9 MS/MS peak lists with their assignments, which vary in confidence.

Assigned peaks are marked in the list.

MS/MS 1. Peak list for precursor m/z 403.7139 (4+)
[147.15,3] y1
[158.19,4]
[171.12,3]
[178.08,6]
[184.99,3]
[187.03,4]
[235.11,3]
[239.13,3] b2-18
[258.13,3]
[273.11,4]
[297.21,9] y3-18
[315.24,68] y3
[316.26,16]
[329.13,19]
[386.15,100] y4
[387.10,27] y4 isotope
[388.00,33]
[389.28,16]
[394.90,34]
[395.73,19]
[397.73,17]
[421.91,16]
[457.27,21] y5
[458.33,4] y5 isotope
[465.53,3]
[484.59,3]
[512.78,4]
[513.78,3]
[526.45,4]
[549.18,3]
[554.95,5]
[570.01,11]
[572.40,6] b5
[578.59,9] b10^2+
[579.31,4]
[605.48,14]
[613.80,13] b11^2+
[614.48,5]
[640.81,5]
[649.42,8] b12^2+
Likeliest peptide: KKDEAKPADD(+57.02)AAPAK [25%]; KKDEAKPAD(+57.02)DAAPAK [15%]; KKD(+57.02)EAKPADDAAPAK [10%]; KKDE(+57.02)AKPADDAAPAK [10%]

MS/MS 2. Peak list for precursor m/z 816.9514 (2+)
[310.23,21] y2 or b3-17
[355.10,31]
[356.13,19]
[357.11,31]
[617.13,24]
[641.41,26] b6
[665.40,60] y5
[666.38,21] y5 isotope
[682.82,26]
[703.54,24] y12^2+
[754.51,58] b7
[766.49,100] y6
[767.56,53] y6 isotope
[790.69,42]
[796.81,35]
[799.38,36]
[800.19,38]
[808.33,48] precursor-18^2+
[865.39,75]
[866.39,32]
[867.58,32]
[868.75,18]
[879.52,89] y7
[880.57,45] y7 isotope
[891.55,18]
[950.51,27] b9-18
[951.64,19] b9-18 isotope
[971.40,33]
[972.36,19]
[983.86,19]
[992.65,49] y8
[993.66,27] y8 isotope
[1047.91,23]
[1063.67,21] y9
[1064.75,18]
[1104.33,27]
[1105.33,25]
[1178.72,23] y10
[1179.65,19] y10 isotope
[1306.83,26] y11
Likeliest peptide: INVQDALLTNQLYK [99%]

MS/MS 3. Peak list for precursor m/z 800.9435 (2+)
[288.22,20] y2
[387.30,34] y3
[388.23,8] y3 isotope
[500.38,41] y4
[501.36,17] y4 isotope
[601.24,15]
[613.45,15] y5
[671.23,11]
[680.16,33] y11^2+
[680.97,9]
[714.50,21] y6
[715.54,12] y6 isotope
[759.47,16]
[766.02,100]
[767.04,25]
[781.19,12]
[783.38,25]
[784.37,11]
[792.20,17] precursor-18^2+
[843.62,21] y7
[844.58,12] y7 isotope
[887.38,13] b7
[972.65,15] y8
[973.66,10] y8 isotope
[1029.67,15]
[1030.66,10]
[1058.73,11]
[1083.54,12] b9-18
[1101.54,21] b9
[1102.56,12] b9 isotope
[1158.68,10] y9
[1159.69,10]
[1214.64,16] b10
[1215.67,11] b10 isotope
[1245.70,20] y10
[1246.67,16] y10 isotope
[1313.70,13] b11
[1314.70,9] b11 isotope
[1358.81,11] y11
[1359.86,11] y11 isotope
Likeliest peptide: IELSE(+57.02)EETLLVIR [35%]; IELSEE(+57.02)ETLLVIR [35%]

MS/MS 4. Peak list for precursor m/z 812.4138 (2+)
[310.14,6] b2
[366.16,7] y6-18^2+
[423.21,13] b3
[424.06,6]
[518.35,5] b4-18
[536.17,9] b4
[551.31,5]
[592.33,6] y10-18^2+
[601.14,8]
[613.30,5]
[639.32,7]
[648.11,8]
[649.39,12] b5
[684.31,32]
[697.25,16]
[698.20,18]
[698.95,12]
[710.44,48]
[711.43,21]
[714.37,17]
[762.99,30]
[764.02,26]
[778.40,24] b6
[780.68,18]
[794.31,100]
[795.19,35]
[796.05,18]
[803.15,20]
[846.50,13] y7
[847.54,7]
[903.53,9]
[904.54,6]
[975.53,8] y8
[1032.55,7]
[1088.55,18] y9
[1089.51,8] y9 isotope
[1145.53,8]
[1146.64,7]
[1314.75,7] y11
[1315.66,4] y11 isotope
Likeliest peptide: D(+57.02)HLIIEPEEEKSK [20%]; DH(+57.02)LIIEPEEEKSK [15%]

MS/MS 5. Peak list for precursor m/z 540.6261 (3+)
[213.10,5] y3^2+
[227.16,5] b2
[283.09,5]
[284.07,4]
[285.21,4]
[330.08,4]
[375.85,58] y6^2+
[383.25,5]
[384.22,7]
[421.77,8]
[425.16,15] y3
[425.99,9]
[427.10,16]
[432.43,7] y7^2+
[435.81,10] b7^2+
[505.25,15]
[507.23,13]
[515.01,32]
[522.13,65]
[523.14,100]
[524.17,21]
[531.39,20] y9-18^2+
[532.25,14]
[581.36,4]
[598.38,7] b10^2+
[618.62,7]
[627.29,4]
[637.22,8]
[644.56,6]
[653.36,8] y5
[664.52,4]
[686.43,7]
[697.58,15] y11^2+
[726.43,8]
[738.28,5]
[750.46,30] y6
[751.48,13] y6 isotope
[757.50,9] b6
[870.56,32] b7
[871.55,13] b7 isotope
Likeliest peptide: LLE(+57.02)KSELPDIYSR [15%]; LLEKSE(+57.02)LPDIYSR [15%]; LLEK(+57.02)SELPDIYSR [5%]

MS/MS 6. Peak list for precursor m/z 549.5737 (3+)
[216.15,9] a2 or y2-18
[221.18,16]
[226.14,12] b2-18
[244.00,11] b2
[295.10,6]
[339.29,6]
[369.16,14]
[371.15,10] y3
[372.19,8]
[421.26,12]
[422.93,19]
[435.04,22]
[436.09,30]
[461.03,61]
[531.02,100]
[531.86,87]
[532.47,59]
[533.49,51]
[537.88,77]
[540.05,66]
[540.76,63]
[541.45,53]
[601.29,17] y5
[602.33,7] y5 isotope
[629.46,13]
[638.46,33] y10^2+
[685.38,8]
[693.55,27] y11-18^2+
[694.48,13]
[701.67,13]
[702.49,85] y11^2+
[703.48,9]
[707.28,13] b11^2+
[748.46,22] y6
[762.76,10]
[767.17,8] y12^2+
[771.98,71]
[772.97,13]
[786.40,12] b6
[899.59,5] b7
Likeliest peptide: NEQEREIM(+15.99)N(+0.98)DHSK [95%]

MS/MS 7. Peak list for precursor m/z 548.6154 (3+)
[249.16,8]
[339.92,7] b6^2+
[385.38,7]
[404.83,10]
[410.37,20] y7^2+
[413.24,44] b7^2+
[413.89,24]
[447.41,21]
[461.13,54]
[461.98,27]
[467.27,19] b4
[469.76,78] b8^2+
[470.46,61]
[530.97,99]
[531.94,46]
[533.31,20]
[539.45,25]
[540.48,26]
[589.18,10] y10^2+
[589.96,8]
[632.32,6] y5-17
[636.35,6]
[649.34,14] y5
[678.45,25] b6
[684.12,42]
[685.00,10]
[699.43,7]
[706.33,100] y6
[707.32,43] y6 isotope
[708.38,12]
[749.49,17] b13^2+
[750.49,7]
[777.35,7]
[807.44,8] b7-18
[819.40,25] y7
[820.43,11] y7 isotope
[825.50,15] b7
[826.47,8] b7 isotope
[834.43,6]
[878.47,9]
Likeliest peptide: RVPNPNFLGNC(+57.02)N(+0.98)IK [50%]; RVPNPNFLGN(+0.98)C(+57.02)NIK [50%]

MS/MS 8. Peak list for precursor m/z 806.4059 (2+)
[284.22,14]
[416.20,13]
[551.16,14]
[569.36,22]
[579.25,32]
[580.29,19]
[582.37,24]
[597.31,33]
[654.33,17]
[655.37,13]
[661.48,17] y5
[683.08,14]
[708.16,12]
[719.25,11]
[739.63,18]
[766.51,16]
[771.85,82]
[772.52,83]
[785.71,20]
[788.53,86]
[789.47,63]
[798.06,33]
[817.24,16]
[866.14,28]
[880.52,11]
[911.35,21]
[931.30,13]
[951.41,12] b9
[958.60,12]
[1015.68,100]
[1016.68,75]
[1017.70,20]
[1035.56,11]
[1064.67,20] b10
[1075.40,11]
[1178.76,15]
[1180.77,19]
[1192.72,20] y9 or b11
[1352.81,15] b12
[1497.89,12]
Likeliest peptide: SSGTSYPD(+57.02)VLKC(+57.02)LK [30%]

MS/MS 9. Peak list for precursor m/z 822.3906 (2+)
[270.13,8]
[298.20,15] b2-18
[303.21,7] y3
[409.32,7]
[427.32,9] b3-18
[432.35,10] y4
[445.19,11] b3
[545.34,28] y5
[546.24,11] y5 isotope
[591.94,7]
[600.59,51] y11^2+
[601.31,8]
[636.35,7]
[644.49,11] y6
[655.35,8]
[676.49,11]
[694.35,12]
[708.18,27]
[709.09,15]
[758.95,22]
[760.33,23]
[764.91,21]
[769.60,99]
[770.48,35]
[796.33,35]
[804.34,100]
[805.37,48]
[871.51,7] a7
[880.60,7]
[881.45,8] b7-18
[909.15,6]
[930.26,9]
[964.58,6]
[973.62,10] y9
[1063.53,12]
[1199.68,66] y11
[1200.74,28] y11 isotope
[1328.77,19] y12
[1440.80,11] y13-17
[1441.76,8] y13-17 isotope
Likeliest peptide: E(+57.02)EEPENNTVIEGVK [35%]; EE(+57.02)EPENNTVIEGVK [30%]

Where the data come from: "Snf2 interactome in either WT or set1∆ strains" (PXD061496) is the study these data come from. The origin of the sample is Saccharomyces cerevisiae. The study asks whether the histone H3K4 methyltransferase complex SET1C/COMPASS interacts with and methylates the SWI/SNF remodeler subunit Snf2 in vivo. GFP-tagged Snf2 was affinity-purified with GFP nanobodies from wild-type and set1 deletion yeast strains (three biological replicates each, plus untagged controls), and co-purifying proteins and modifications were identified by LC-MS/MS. The protease used was trypsin. These spectra were measured on Orbitrap Fusion. Low-resolution MS/MS; allow 0.5 m/z on fragment masses.